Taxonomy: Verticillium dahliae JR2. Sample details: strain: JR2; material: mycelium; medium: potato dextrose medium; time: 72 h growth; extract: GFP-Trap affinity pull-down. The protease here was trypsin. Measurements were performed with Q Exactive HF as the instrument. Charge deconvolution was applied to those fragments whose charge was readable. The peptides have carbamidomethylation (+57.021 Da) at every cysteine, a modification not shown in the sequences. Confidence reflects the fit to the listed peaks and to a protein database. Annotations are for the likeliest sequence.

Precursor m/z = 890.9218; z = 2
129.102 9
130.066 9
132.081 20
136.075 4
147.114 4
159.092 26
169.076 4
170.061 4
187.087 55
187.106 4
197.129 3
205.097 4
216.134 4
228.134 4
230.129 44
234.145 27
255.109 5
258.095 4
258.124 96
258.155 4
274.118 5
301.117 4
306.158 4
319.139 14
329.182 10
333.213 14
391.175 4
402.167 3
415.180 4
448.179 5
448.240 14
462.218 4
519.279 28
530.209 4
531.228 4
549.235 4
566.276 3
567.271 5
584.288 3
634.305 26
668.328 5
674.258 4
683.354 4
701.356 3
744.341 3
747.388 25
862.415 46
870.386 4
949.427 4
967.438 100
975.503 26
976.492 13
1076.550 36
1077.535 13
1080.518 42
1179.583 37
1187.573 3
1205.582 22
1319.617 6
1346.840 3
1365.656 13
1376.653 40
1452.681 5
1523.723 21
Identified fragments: 258.124 [b2] | 862.415 [y8] | 230.129 [a2] | 1376.653 [y13] | 1076.550 [y10] | 519.279 [y5] | 234.145 [y2] | 159.092 [imm W] | 975.503 [y9] | 634.305 [y6] | 747.388 [y7] | 1205.582 [y11] | 1523.723 [y14] | 448.240 [y4] | 333.213 [y3] | 319.139 [internal-FGN] | 129.102 [y1-H2O] | 1319.617 [y12] | 448.179 [internal-FGNE] | 187.106 [internal-VS] | 216.134 [y2-H2O] | 415.180 [internal-DLDA] | 147.114 [y1] | 462.218 [b4] | 301.117 [internal-GNE] | 391.175 [internal-WFG] | 205.097 [internal-FG] | 1187.573 [y11-H2O]
Peptide candidates:
* AWFGNETLDLDADVSK: 0.98
Monoisotopic mass: 1779.8315 Da; Mass error: -1.4 ppm; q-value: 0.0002